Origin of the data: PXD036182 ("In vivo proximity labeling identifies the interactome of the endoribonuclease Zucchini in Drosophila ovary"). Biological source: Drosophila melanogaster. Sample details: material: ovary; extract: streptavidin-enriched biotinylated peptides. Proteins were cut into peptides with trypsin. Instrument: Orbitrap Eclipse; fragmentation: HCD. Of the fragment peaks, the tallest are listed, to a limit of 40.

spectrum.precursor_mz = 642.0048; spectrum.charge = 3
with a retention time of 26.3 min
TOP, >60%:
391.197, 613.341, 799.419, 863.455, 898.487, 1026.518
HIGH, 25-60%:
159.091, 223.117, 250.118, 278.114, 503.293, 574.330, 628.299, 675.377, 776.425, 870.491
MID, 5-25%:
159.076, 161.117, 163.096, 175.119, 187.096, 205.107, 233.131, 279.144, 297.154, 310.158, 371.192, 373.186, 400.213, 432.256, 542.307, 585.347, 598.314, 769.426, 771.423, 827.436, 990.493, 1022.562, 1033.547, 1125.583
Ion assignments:
- y1, 175.119
- y4, 432.256
- y5, 503.293
- y6, 574.330
- y7, 675.377
- y8, 776.425
- y9, 863.455
- y10, 1026.518
- y11, 1125.583
- b6, 542.307
- b7, 613.341
- b8, 799.419
- b8^2+, 400.213
- b9, 898.487
- a7, 585.347
- a8, 771.423
- a9, 870.491
- int AS, 159.076
- imm. W, 159.091
Top hit: RTVAGGAWVYSTTAAASVR
Chance of being right: 0.99
Next best: none close
PTMs: none; Formula: C84H134N26O26; Error: -1.9 ppm; Share of listed intensity explained: 62%; Bond coverage: 11 of 18; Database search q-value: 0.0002; Species: Drosophila melanogaster; Measured neutral mass: 1922.993 Da; Stretches of unproven order: R1-G6, A16-V18